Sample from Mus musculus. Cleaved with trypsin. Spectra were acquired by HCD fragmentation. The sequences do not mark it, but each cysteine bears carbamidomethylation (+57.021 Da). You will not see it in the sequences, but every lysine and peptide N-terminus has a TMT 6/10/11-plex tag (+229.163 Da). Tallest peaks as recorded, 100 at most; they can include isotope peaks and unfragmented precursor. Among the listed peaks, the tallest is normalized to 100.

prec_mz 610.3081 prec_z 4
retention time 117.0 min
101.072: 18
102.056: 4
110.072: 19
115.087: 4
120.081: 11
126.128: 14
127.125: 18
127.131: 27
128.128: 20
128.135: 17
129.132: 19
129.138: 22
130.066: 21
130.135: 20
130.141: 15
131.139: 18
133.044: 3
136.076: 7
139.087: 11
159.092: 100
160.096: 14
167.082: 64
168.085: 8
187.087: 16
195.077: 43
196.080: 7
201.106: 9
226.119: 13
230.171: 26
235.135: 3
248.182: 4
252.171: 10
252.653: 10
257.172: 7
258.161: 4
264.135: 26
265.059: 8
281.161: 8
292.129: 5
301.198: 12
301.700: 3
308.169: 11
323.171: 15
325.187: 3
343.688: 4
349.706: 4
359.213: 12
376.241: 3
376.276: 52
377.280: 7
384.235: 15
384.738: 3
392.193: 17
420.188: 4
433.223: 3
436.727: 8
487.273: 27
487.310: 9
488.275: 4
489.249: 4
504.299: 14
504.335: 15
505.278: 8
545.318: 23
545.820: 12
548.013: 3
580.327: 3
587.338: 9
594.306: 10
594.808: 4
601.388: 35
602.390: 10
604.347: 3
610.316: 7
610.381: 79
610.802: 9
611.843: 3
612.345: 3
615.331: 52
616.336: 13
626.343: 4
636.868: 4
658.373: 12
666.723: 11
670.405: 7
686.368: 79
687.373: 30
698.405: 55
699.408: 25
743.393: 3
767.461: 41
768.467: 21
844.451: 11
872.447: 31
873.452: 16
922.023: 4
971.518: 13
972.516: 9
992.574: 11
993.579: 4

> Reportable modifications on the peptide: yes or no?
Yes. What should be reported: phosphorylation on S8 and phosphorylation on S13.

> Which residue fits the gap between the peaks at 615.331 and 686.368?
Delta = 71.037; match: alanine (A) (residue mass 71.037).

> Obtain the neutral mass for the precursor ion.
Neutral mass: 2437.203 Da; formula: (m/z − 1.00728) × 4.

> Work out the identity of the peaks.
[(376.276, "y1 +K"), (504.335, "y2 +Q"), (601.388, "y3 +P"), (301.198, "y3(2+)"), (433.223, "y5(2+) +PS[Phospho]"), (594.306, "y8(2+) +PPQ"), (359.213, "b1 +E"), (487.273, "b2 +Q"), (615.331, "b3 +Q"), (686.368, "b4 +A"), (872.447, "b5 +W"), (971.518, "b6 +V"), (487.310, "y2-NH3"), (670.405, "y4-H3PO4"), (767.461, "y5-H3PO4"), (384.235, "y5-H3PO4(2+)"), (992.574, "y7-H3PO4"), (545.318, "y8-H3PO4(2+)"), (587.338, "a3"), (658.373, "a4"), (844.451, "a5"), (226.119, "int(PQ)"), (265.059, "int(S[Phospho]P)"), (323.171, "int(PPQ)"), (101.072, "Q immonium"), (102.056, "E immonium"), (159.092, "W immonium"), (230.171, "tag ion"), (126.128, "reporter ion"), (127.125, "reporter ion"), (127.131, "reporter ion"), (128.128, "reporter ion"), (128.135, "reporter ion"), (129.132, "reporter ion"), (129.138, "reporter ion"), (130.135, "reporter ion"), (130.141, "reporter ion"), (131.139, "reporter ion"), (160.096, "W immonium 13C"), (301.700, "y3(2+) 13C"), (377.280, "y1 13C"), (384.738, "y5-H3PO4(2+) 13C"), (488.275, "b2 13C"), (545.820, "y8-H3PO4(2+) 13C"), (594.808, "y8(2+) 13C"), (602.390, "y3 13C"), (616.336, "b3 13C"), (687.373, "b4 13C"), (768.467, "y5-H3PO4 13C"), (873.452, "b5 13C"), (972.516, "b6 13C"), (993.579, "y7-H3PO4 13C")]

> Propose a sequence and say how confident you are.
#1 EQQAWVIS[Phospho]PPQPS[Phospho]PQK, 99%